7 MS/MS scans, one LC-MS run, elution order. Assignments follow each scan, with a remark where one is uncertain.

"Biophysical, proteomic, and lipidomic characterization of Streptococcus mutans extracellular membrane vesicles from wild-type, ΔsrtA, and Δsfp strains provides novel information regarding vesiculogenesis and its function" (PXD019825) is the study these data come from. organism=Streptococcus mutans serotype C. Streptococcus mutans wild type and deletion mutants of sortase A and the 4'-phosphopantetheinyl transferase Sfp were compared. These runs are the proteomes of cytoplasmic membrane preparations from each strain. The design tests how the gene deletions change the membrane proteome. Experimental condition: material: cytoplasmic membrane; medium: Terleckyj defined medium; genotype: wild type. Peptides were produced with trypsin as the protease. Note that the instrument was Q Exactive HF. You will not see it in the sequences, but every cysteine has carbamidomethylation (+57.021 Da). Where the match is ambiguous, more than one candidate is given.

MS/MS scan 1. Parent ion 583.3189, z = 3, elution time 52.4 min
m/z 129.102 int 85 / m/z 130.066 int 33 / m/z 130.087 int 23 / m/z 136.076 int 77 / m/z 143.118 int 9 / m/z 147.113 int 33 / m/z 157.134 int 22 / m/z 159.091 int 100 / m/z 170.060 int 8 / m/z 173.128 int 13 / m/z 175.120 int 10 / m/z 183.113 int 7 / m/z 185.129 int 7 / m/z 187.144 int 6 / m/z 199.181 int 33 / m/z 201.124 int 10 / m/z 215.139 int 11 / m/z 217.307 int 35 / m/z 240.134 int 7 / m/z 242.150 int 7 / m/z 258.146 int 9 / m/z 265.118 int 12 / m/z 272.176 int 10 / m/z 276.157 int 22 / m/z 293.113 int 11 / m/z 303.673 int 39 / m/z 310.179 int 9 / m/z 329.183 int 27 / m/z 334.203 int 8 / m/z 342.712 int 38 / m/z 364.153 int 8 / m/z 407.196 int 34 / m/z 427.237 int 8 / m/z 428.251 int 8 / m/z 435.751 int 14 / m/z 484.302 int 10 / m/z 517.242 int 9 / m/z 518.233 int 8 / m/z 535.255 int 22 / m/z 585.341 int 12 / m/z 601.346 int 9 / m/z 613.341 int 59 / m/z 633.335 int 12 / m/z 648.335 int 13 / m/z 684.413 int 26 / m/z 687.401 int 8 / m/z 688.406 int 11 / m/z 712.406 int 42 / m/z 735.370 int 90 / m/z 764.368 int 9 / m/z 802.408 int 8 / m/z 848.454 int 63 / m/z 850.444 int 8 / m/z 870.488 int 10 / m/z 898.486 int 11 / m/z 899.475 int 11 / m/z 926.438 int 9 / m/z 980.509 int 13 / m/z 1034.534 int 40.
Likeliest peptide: RKAQEVWLSLQMEK isolated at M+2
ID confidence: secure
Theoretical neutral mass: 1744.9294 Da
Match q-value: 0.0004
Taxon: Streptococcus mutans
Neutral mass: 1746.935 Da (M+2 peak)
Annotated peaks: 129.10 -> y1-H2O, 130.07 -> y2-NH3(2+), 130.09 -> y1-NH3, 147.11 -> y1, 159.09 -> W immonium, 173.13 -> internal LS-CO, 183.11 -> internal LS-H2O, 201.12 -> internal LS, 242.15 -> internal LQ, 258.15 -> y2-H2O, 276.16 -> y2, 329.18 -> internal SLQ, 407.20 -> y3, 484.30 -> b4, 517.24 -> y4-H2O, 518.23 -> y4-NH3, 535.26 -> y4, 613.34 -> b5, 648.34 -> y5, 684.41 -> a6, 712.41 -> b6, 735.37 -> y6, 848.45 -> y7, 898.49 -> b7, 1034.53 -> y8

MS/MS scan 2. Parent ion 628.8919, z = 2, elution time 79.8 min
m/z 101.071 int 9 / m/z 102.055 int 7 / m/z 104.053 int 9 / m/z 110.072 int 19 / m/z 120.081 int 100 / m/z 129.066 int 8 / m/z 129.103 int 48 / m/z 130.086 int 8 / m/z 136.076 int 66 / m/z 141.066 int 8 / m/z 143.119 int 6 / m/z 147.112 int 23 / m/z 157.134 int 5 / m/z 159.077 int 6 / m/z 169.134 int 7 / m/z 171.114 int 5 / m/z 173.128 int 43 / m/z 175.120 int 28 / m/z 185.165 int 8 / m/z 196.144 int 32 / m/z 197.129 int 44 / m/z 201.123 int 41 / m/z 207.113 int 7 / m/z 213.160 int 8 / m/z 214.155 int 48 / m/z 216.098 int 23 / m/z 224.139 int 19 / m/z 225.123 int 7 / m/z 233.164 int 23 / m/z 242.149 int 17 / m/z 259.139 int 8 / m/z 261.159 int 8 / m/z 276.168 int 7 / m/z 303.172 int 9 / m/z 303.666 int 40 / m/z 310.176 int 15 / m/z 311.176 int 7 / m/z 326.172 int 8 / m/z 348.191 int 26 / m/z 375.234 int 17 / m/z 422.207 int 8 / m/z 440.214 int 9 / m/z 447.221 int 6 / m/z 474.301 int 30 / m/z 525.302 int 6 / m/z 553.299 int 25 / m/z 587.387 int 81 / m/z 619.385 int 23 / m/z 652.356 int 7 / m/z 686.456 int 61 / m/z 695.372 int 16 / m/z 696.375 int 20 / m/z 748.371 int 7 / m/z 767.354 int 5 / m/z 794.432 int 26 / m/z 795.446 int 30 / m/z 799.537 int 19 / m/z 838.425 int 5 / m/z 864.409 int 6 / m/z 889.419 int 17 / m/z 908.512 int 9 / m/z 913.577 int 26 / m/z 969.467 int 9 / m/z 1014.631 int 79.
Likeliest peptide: QLTNLVLVVTR isolated at M+1
ID confidence: secure
Theoretical neutral mass: 1254.7660 Da
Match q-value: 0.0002
Taxon: Streptococcus mutans
Neutral mass: 1255.769 Da (M+1 peak)
Annotated peaks: 101.07 -> a1, 175.12 -> y1, 214.16 -> a2, 224.14 -> b2-H2O, 225.12 -> b2-NH3, 242.15 -> b2, 259.14 -> y2-NH3, 276.17 -> y2, 326.17 -> b3-NH3, 375.23 -> y3, 440.21 -> b4-NH3, 474.30 -> y4, 553.30 -> b5-NH3, 587.39 -> y5, 619.39 -> precursor-H2O(2+), 652.36 -> b6-NH3, 686.46 -> y6, 799.54 -> y7, 913.58 -> y8, 1014.63 -> y9

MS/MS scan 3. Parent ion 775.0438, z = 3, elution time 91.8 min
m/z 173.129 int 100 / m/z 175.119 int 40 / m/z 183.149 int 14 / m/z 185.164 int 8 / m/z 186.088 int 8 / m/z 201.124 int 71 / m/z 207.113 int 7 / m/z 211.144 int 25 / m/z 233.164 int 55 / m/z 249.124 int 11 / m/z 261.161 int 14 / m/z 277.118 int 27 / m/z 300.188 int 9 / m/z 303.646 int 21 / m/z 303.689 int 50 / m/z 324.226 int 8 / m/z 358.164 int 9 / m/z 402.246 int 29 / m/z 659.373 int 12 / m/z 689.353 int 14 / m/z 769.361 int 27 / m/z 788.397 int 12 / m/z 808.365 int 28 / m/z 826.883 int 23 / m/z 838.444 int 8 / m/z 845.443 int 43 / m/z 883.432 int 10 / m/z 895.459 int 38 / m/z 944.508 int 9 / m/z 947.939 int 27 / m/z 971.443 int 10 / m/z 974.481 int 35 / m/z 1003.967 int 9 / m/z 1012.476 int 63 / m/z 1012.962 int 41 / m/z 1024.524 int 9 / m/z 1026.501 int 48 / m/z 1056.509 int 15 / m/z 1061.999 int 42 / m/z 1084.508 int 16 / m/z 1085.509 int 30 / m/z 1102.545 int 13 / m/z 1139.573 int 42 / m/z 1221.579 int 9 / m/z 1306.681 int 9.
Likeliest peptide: SLVEELDYLHQEGVATDNLR and a sodium ion in place of a proton (+21.982 Da), position not fixed by the fragments
ID confidence: probable
Taxon: Streptococcus mutans
Neutral mass: 2322.110 Da
Annotated peaks: 173.13 -> a2, 175.12 -> y1, 201.12 -> b2, 300.19 -> b3, 402.25 -> y3, 689.35 -> y6, 769.36 -> precursor-NH3(3+), 808.37 -> b7, 826.88 -> y14(2+), 845.44 -> y8, 883.43 -> y15(2+), 947.94 -> y16(2+), 971.44 -> b8, 974.48 -> y9, 1003.97 -> y17-NH3(2+), 1012.48 -> y17(2+), 1062.00 -> y18(2+), 1084.51 -> b9, 1085.51 -> y10-NH3, 1102.55 -> y10, 1221.58 -> b10

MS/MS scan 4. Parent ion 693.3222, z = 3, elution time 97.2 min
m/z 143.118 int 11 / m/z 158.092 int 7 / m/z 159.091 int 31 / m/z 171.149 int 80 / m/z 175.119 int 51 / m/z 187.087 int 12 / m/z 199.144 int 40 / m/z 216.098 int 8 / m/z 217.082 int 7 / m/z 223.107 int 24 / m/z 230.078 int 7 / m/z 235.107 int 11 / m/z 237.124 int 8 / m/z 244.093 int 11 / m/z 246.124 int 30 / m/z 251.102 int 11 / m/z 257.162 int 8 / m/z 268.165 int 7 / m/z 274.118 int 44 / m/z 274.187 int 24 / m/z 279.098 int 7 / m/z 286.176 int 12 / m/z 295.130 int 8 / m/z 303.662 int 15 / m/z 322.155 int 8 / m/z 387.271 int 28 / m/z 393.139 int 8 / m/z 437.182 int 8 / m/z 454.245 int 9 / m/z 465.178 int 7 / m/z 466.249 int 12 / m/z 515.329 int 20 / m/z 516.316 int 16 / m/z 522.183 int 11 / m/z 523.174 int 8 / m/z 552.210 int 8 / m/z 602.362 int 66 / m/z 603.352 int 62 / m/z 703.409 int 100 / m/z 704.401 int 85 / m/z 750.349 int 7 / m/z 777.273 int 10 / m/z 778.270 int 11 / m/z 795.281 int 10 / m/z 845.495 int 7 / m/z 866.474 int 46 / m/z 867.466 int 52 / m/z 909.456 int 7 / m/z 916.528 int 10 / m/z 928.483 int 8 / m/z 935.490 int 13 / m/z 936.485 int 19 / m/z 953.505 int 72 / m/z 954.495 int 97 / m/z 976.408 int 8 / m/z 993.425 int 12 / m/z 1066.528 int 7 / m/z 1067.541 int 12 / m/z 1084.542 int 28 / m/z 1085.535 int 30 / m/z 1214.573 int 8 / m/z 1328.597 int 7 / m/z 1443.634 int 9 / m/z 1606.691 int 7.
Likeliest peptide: VVSWYDN(+0.98)EMSYTSQLVR
ID confidence: favoured
Other candidates: VVSWYDNEMSYTSQLVR isolated at M+1, outside chance
Taxon: Streptococcus mutans
Neutral mass: 2076.945 Da
Annotated peaks under the best match: 158.09 -> y1-NH3, 159.09 -> W immonium, 171.15 -> a2, 175.12 -> y1, 199.14 -> b2, 216.10 -> internal SQ, 223.11 -> internal SY-CO, 246.12 -> internal SW-CO, 251.10 -> internal SY, 257.16 -> y2-NH3, 268.17 -> b3-H2O, 274.12 -> internal SW, 274.19 -> y2, 279.10 -> internal YD, 286.18 -> b3, 387.27 -> y3, 437.18 -> internal SWY, 454.25 -> b4-H2O, 465.18 -> internal WYD, 515.33 -> y4, 552.21 -> internal SWYD, 602.36 -> y5, 703.41 -> y6, 750.35 -> b6, 866.47 -> y7, 935.49 -> y8-H2O, 936.49 -> y8-NH3, 953.51 -> y8, 976.41 -> b8-H2O, 1066.53 -> y9-H2O, 1084.54 -> y9, 1443.63 -> y12, 1606.69 -> y13

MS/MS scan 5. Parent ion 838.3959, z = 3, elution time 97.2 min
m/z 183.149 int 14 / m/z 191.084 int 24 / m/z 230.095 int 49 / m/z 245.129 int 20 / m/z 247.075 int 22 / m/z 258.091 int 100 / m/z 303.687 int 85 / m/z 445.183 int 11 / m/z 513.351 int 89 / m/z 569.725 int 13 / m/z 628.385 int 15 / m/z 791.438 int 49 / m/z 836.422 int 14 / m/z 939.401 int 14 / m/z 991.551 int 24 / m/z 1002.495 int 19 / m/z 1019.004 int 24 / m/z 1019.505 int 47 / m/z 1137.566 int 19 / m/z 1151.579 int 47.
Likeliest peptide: SMPCPFLGEDNLCSIYDIRPK isolated at M+1
ID confidence: probable
Theoretical neutral mass: 2511.1596 Da
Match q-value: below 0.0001
Neutral mass: 2512.166 Da (M+1 peak)
Annotated peaks: 191.08 -> a2, 513.35 -> y4, 791.44 -> y6, 991.55 -> y8, 1019.00 -> y17(2+), 1019.51 -> y17(2+) isotope, 1151.58 -> y9

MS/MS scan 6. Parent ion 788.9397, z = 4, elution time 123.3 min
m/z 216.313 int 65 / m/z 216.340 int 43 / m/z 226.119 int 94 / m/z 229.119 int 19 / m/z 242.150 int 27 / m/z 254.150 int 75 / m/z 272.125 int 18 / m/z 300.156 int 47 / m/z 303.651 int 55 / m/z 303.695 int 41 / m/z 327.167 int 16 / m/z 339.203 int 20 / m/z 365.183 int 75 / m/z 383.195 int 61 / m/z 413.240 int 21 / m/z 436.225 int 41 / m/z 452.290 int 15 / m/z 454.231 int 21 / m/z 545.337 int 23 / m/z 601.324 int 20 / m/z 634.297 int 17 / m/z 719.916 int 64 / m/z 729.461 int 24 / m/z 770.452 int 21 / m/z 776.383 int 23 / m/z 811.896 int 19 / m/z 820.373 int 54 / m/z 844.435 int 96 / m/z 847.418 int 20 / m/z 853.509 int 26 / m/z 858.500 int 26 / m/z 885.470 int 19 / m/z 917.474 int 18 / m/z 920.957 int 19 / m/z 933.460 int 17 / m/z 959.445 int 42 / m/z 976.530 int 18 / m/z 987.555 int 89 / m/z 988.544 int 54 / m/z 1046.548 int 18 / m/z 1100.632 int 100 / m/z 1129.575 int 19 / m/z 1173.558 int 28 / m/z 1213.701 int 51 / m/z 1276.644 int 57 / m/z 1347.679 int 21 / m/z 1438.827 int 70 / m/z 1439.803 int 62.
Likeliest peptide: EGITALQMDIKIEGITPQILEEALAQAKK isolated at M+1
ID confidence: probable
Theoretical neutral mass: 3150.7210 Da
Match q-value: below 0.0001
Taxon: Streptococcus mutans
Neutral mass: 3151.730 Da (M+1 peak)
Annotated peaks: 300.16 -> b3, 327.17 -> internal TPQ, 339.20 -> internal PQI, 383.20 -> b4-H2O, 413.24 -> internal IEGI, 452.29 -> internal PQIL, 454.23 -> b5-H2O, 545.34 -> y5, 719.92 -> y13(2+), 729.46 -> y7, 770.45 -> y14(2+), 844.44 -> b8, 858.50 -> y8, 959.45 -> b9, 987.56 -> y9, 1100.63 -> y10, 1213.70 -> y11, 1438.83 -> y13

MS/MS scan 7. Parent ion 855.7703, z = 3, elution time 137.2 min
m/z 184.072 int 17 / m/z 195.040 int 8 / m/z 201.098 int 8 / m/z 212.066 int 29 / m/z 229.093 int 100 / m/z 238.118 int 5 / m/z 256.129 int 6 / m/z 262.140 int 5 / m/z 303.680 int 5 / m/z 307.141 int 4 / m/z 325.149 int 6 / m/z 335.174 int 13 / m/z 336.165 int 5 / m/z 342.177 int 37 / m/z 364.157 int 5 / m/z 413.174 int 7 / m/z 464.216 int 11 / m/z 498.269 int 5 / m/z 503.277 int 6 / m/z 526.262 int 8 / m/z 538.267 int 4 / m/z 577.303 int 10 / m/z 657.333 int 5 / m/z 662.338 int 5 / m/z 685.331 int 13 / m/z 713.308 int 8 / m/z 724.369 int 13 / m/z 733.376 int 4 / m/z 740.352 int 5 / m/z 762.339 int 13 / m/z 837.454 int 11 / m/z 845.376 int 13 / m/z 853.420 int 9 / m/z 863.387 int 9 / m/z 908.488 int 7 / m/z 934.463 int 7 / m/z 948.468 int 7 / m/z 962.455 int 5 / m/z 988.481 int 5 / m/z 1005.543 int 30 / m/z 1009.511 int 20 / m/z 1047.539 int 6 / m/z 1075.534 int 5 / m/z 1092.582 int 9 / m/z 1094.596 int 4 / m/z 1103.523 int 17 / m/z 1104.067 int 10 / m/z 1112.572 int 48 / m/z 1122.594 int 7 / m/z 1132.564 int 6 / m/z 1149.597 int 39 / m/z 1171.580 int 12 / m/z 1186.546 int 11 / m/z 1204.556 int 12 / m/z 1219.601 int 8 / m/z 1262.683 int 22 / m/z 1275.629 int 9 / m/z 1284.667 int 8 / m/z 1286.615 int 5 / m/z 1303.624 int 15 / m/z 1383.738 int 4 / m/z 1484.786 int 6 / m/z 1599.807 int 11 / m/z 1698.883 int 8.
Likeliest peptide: NNIPSNNLVDTVIGSPALFLEGMK with a sodium ion in place of a proton (+21.982 Da) (unlocalised)
ID confidence: probable
Taxon: Streptococcus mutans
Neutral mass: 2564.289 Da
Annotated peaks: 201.10 -> a2, 212.07 -> b2-NH3, 229.09 -> b2, 238.12 -> internal SPA-H2O, 256.13 -> internal SPA, 325.15 -> b3-NH3, 335.17 -> y3, 342.18 -> b3, 464.22 -> y4, 498.27 -> a5, 503.28 -> y9(2+), 526.26 -> b5, 577.30 -> y5, 724.37 -> y6, 837.45 -> y7, 908.49 -> y8, 1005.54 -> y9, 1092.58 -> y10, 1112.57 -> y21(2+), 1132.56 -> y11-NH3, 1149.60 -> y11, 1186.55 -> b11-H2O, 1204.56 -> b11, 1262.68 -> y12, 1275.63 -> a12, 1303.62 -> b12, 1599.81 -> y15, 1698.88 -> y16